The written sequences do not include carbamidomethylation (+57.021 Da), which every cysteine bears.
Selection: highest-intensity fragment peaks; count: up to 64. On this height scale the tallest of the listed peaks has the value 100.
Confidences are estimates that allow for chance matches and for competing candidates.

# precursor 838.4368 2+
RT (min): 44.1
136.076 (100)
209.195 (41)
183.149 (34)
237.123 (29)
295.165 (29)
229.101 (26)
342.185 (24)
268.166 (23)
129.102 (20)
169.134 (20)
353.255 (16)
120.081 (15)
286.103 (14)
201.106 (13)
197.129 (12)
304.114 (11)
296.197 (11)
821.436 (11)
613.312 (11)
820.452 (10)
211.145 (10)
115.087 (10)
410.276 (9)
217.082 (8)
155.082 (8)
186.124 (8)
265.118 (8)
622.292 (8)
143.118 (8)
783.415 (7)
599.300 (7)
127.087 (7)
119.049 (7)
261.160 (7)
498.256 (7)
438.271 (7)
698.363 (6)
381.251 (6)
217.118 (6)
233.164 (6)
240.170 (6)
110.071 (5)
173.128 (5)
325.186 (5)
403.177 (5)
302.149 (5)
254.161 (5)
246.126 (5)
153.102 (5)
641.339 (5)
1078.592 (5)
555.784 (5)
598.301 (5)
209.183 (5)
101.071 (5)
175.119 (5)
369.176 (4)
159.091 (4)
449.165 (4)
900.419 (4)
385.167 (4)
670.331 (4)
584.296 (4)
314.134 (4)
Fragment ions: 136.08 -> Imm-Y; 143.12 -> a2; 153.10 -> b2-H2O; 240.17 -> a3; 268.17 -> b3; 286.10 -> internal-SDT-H2O; 295.17 -> y2; 296.20 -> internal-PVV; 304.11 -> internal-SDT; 325.19 -> internal-GPLG; 353.26 -> a4; 381.25 -> b4; 403.18 -> internal-GCGK; 410.28 -> a5; 438.27 -> b5; 498.26 -> internal-PVVSD; 598.30 -> b6; 599.30 -> internal-PVVSDT; 613.31 -> internal-PLGCGK; 783.42 -> b8
Sequences that fit:
#1 LGPLGCGKPVVSDTYL (more likely than not)

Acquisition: The sample was taken from Macrostomum lignano. Experimental condition: strain: DV1. Digestion was done with trypsin. Fragment spectra were generated by HCD and measured on Q Exactive.